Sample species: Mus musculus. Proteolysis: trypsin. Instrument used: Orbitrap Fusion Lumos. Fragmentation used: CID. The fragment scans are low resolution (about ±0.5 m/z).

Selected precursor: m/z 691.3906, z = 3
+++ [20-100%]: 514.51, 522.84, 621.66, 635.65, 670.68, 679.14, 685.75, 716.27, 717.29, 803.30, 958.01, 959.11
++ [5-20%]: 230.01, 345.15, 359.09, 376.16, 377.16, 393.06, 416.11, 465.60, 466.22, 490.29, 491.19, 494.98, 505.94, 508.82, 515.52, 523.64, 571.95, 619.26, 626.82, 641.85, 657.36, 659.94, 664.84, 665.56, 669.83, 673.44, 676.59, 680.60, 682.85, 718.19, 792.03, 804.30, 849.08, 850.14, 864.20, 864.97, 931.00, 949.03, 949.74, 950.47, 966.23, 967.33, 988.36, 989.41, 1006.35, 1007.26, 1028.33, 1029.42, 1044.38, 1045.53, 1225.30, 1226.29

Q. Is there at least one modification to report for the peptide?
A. Yes, modified as follows: a TMT 6/10/11-plex tag on the N-terminus, a TMT 6/10/11-plex tag on K2 and a TMT 6/10/11-plex tag on K12.

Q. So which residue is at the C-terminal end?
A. The residue is lysine (K).

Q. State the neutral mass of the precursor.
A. A neutral mass of 2071.150 Da follows from (m/z − 1.00728) × 3.

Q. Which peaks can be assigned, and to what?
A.
y1 +K[TMT6plex]	376.16
y2 +N	490.29
y3 +E	619.26
y4 +P	716.27
y5 +S	803.30
y6++ +Q	466.22
y7 +P	1028.33
y7++	514.51
y8++ +N	571.95
b1 +[TMT6plex]-D	345.15
b4++ +K[TMT6plex]VE	465.60
b5 +N	1044.38
b5++	522.84
b7++ +PQ	635.65
b8++ +S	679.14
b10++ +PE	792.03
b11++ +N	849.08
b8-H2O++	669.83
y1-NH3 or y4++	359.09
y1 13C	377.16
y2 13C	491.19
y4 13C	717.29
y5 13C	804.30
y7 13C	1029.42
b5 13C	1045.53

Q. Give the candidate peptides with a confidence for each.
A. [TMT6plex]-DK[TMT6plex]VENPQSPENK[TMT6plex]
Confidence in the match: 99%